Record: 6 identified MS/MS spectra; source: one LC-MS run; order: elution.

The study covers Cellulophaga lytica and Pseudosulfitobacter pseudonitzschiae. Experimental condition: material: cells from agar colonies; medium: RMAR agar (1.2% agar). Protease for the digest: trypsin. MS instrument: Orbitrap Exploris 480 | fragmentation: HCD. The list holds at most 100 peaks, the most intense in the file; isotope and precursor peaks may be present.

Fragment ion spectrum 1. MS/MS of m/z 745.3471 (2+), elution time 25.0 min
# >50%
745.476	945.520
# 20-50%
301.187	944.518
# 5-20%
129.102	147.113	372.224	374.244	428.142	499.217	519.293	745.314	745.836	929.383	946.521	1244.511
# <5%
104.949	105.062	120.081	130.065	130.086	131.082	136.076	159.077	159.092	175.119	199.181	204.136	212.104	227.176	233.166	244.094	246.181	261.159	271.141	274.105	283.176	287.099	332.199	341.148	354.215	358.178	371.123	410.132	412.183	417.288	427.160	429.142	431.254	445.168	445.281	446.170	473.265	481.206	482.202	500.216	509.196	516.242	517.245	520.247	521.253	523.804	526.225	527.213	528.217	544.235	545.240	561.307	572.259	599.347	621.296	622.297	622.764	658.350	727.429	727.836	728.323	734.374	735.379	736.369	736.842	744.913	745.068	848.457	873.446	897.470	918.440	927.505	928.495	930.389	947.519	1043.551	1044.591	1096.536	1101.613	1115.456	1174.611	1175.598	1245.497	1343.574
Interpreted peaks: 147.113: y1+, 246.181: y2+, 561.307: y4+, 918.440: y7+, 572.259: b5+, 929.383: b8+, 1115.456: b9+, 1244.511: b10+, 622.764: b10++, 1343.574: b11+, 129.102: y1-H2O+, 130.086: y1-NH3+, 736.842: precursor-NH3++, 159.092: immonium W, 930.389: b8+ M+1
Likeliest peptide: GRGWDQNDWEVK [90%]
From protein: Amidohydrolase 3 (Celly_2288, F0RGB7)
Apparently also in the isolation window: SADNGVPLLTSSNGR, 2+, precursor 744.38. Ions: 159.077: b2+, 175.119: y1+, 274.105: b3+, 445.168: b5+, 520.247: y5+, 544.235: b6+, 621.296: y6+, 944.518: y9+

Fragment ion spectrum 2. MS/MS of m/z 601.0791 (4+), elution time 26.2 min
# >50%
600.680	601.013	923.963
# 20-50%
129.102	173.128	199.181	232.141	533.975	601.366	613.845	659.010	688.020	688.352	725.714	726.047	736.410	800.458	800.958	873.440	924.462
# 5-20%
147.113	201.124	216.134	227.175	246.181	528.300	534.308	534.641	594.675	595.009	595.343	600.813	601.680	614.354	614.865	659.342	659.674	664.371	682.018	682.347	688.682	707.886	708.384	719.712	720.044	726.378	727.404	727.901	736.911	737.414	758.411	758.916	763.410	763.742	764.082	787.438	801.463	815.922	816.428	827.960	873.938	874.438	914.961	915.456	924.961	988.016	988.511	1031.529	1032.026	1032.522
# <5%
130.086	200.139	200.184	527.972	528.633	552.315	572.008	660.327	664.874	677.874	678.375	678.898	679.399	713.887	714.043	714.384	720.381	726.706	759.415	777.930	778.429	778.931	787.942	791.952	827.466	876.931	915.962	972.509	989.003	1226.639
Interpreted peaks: 232.141: y2+, 613.845: y11++, 664.371: y12++, 707.886: y13++, 758.411: y14++, 815.922: y15++, 873.440: y16++, 923.963: y17++, 988.016: y18++, 659.010: y18+++, 1031.529: y19++, 688.020: y19+++, 725.714: y20+++, 763.410: y21+++, 227.175: b2+, 914.961: y17-H2O++, 199.181: a2+, 173.128: internal IS-CO, 201.124: internal IS, 216.134: internal SK, 200.184: a2+ M+1, 659.342: y18+++ M+1, 659.674: y18+++ M+2, 664.874: y12++ M+1, 688.352: y19+++ M+1, 688.682: y19+++ M+2, 708.384: y13++ M+1, 726.047: y20+++ M+1, 726.378: y20+++ M+2, 726.706: y20+++ M+3, 758.916: y14++ M+1, 759.415: y14++ M+2, 763.742: y21+++ M+1, 764.082: y21+++ M+2, 816.428: y15++ M+1, 873.938: y16++ M+1, 874.438: y16++ M+2, 915.456: y17-H2O++ M+1, 915.962: y17-H2O++ M+2, 924.462: y17++ M+1, 924.961: y17++ M+2, 988.511: y18++ M+1, 1032.026: y19++ M+1, 1032.522: y19++ M+2
Likeliest peptide: IIISKTDDTSTPVRAELTLDGR [99%]
From protein: Gliding motility-associated protein GldM (Celly_0757, F0RCB2)

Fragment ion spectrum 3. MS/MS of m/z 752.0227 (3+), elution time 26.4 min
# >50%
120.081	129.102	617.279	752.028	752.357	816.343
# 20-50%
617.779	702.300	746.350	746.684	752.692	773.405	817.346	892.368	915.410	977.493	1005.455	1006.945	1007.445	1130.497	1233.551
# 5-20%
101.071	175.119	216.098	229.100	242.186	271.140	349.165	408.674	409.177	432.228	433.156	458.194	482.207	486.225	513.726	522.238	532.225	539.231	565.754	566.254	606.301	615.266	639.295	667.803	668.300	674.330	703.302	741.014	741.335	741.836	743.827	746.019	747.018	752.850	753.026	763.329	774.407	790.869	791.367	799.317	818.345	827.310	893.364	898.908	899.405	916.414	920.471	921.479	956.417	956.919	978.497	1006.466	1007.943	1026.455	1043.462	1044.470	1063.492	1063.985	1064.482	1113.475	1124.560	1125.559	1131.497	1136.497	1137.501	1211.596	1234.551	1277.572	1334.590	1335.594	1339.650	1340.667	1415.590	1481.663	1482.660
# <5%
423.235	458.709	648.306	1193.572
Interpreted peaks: 175.119: y1+, 349.165: y2+, 486.225: y3+, 615.266: y4+, 702.300: y5+, 816.343: y6+, 408.674: y6++, 915.410: y7+, 1043.462: y8+, 522.238: y8++, 1130.497: y9+, 565.754: y9++, 1277.572: y10+, 639.295: y10++, 1334.590: y11+, 667.803: y11++, 1481.663: y12+, 741.335: y12++, 790.869: y13++, 898.908: y15++, 956.417: y16++, 1006.945: y17++, 1063.492: y18++, 242.186: b2+, 674.330: b6+, 773.405: b7+, 920.471: b8+, 977.493: b9+, 1124.560: b10+, 1211.596: b11+, 606.301: b11++, 1339.650: b12+, 799.317: y6-NH3+, 513.726: y8-NH3++, 1113.475: y9-NH3+, 1193.572: b11-H2O+, 746.019: precursor-H2O+++, 746.350: precursor-NH3+++, 752.028: precursor+++, 216.098: internal SQ, 433.156: internal TDSE, 101.071: immonium Q, 120.081: immonium F, 409.177: y6++ M+1, 566.254: y9++ M+1, 668.300: y11++ M+1, 703.302: y5+ M+1, 741.836: y12++ M+1, 746.684: precursor-NH3+++ M+1, 747.018: precursor-NH3+++ M+2, 752.357: precursor+++ M+1, 752.692: precursor+++ M+2, 753.026: precursor+++ M+3, 774.407: b7+ M+1, 791.367: y13++ M+1, 817.346: y6+ M+1, 818.345: y6+ M+2, 899.405: y15++ M+1, 916.414: y7+ M+1, 921.479: b8+ M+1, 956.919: y16++ M+1, 978.497: b9+ M+1, 1007.445: y17++ M+1, 1007.943: y17++ M+2, 1044.470: y8+ M+1, 1063.985: y18++ M+1, 1064.482: y18++ M+2, 1125.559: b10+ M+1, 1131.497: y9+ M+1, 1335.594: y11+ M+1, 1482.660: y12+ M+1
Likeliest peptide: KLTDSEVFGFSQVNSEHC[+71.0371]R [90%]
From protein: Phosphoribosylformylglycinamidine synthase (purL, F0RIM6)
Apparently also in the isolation window: VGNPMLEDTDMGPK, 2+, precursor 752.35. Ions: 271.140: b3+, 432.228: y4+, 648.306: y6+, 763.329: y7+, 892.368: y8+, 1005.455: y9+, 1136.497: y10+, 1233.551: y11+

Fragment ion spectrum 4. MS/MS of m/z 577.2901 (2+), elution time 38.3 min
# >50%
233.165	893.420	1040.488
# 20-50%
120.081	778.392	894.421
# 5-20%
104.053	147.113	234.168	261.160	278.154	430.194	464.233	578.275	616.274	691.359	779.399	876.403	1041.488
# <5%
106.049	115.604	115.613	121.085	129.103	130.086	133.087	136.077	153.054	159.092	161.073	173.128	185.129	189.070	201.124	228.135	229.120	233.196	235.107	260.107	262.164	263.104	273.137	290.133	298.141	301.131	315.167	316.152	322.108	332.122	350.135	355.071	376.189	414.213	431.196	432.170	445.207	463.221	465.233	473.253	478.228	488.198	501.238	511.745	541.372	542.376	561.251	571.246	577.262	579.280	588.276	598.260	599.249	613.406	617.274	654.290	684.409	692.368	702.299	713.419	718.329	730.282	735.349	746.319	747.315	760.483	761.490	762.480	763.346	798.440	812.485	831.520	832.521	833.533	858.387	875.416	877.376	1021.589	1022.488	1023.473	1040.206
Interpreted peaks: 147.113: y1+, 278.154: y2+, 464.233: y3+, 691.359: y5+, 778.392: y6+, 893.420: y7+, 1040.488: y8+, 261.160: b2+, 376.189: b3+, 463.221: b4+, 129.103: y1-H2O+, 130.086: y1-NH3+, 561.251: y4-NH3+, 875.416: y7-H2O+, 511.745: y8-H2O++, 445.207: b4-H2O+, 233.165: a2+, 173.128: internal SL-CO, 201.124: internal SL, 228.135: internal LN, 235.107: internal FD-CO, 263.104: internal FD, 273.137: internal NW-CO, 298.141: internal DSL-H2O, 301.131: internal NW, 315.167: internal SLN, 316.152: internal DSL, 332.122: internal FDS-H2O, 350.135: internal FDS, 414.213: internal LNW, 430.194: internal DSLN, 432.170: internal NWM, 104.053: immonium M, 120.081: immonium F, 159.092: immonium W, 121.085: immonium F M+1, 234.168: a2+ M+1, 262.164: b2+ M+1, 431.196: internal DSLN M+1, 465.233: y3+ M+1, 692.368: y5+ M+1, 779.399: y6+ M+1, 894.421: y7+ M+1, 1041.488: y8+ M+1
Likeliest peptide: IFDSLNWMK [99%]
From protein: Pyruvate carboxylase (Celly_0558, F0RAK0)

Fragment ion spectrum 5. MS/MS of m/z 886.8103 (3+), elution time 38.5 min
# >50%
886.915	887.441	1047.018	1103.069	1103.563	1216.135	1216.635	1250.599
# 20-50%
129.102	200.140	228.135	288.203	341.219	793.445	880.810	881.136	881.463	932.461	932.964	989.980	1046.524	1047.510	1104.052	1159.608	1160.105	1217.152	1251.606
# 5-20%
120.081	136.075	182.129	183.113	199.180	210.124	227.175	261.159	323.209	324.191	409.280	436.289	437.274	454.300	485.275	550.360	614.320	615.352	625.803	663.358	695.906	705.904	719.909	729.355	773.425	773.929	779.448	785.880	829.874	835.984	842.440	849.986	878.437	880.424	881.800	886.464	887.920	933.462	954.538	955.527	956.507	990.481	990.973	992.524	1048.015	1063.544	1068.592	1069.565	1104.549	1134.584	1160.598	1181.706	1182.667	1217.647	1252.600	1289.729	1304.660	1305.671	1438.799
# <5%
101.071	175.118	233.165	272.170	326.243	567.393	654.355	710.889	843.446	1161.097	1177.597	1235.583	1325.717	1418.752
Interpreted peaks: 175.118: y1+, 288.203: y2+, 880.424: y7+, 1250.599: y11+, 625.803: y11++, 932.461: y17++, 989.980: y18++, 1046.524: y19++, 1103.069: y20++, 1159.608: y21++, 1216.135: y22++, 228.135: b2+, 341.219: b3+, 454.300: b4+, 567.393: b5+, 210.124: b2-H2O+, 323.209: b3-H2O+, 324.191: b3-NH3+, 436.289: b4-H2O+, 437.274: b4-NH3+, 550.360: b5-NH3+, 695.906: b13-H2O++, 1177.597: b22-NH3++, 101.071: a1+, 200.140: a2+, 880.810: precursor-H2O+++, 199.180: internal LI-CO, 227.175: internal LI, 326.243: internal VLI, 136.075: immonium Y, 881.136: precursor-H2O+++ M+1, 932.964: y17++ M+1, 933.462: y17++ M+2, 990.481: y18++ M+1, 1047.018: y19++ M+1, 1103.563: y20++ M+1, 1160.105: y21++ M+1, 1160.598: y21++ M+2, 1161.097: y21++ M+3, 1216.635: y22++ M+1, 1251.606: y11+ M+1, 1252.600: y11+ M+2
Likeliest peptide: QVLIIIDGVRVSDPSSVGQEYDLR [99%]
From protein: TonB-dependent receptor plug (Celly_0153, F0RGG3)

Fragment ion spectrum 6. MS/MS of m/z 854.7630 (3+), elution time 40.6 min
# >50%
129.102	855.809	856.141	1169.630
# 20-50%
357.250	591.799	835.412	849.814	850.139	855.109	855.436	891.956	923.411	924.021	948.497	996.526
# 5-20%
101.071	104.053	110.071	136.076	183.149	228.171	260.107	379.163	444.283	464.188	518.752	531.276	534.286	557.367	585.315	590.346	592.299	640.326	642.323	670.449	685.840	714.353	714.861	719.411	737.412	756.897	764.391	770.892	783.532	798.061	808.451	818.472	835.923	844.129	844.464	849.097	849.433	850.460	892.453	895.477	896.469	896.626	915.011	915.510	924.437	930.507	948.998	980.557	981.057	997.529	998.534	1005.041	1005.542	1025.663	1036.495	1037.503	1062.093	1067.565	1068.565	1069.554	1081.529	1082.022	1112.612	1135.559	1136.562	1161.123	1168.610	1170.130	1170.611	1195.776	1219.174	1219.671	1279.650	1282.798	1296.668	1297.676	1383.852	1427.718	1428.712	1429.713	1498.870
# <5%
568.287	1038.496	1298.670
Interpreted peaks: 590.346: y4+, 737.412: y5+, 808.451: y6+, 895.477: y7+, 996.526: y8+, 1067.565: y9+, 534.286: y9++, 1168.610: y10+, 1296.668: y11+, 1427.718: y12+, 714.353: y12++, 531.276: b5+, 923.411: b8+, 1036.495: b9+, 518.752: b9++, 1135.559: b10+, 568.287: b10++, 1279.650: y11-NH3+, 640.326: y11-NH3++, 1136.562: y19-NH3++, 849.097: precursor-NH3+++, 101.071: immonium Q, 104.053: immonium M, 136.076: immonium Y, 714.861: y12++ M+1, 849.433: precursor-NH3+++ M+1, 997.529: y8+ M+1, 998.534: y8+ M+2, 1037.503: b9+ M+1, 1068.565: y9+ M+1, 1297.676: y11+ M+1, 1298.670: y11+ M+2, 1428.712: y12+ M+1, 1429.713: y12+ M+2
Likeliest peptide: ATTKEDYNIVMQTATSAFKTWR [99%]
From protein: aldehyde dehydrogenase (NAD(+)) (Celly_1128, F0RFK8)